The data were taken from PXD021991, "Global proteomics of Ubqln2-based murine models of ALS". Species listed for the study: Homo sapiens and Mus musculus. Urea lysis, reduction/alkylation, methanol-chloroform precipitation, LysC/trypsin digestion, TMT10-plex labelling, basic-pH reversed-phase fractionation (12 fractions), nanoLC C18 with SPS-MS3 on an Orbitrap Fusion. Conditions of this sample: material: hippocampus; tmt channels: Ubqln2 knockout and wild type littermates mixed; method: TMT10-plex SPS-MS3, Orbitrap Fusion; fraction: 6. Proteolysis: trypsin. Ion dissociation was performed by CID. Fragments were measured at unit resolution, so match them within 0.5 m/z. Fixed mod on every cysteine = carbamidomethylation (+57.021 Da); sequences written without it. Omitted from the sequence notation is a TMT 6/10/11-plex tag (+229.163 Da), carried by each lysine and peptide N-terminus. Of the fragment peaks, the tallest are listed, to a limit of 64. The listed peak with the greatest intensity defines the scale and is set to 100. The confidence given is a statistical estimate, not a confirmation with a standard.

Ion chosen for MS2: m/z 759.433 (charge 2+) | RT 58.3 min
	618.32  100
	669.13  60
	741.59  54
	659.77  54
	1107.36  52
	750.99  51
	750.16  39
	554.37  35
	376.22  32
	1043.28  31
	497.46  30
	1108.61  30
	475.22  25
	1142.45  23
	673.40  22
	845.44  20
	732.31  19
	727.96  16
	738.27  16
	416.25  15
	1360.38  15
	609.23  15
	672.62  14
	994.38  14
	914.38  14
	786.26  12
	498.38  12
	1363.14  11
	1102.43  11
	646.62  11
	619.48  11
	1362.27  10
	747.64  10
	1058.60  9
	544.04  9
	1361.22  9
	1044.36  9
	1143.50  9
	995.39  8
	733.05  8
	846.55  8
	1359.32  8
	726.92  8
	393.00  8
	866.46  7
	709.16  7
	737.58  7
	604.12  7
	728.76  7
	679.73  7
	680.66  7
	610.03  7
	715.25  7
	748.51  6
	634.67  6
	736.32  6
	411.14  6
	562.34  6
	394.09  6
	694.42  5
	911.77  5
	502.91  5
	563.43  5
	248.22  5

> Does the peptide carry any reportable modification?
Negative.

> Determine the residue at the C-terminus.
K, lysine.

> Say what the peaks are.
376.22 is y1; 475.22 is y2; 732.31 is y4; 845.44 is y5; 1102.43 is y7; 416.25 is b2; 673.40 is b4; 786.26 is b5; 914.38 is b6; 1142.45 is b8; 715.25 is y4-NH3; 750.16 is parent-H2O++; 846.55 is y5 isotope; 1143.50 is b8 isotope

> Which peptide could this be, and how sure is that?
GEQELQEVK (0.99)

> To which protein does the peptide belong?
Neutral amino acid transporter A (Slc1a4, O35874, Mus musculus), residues 485 to 493.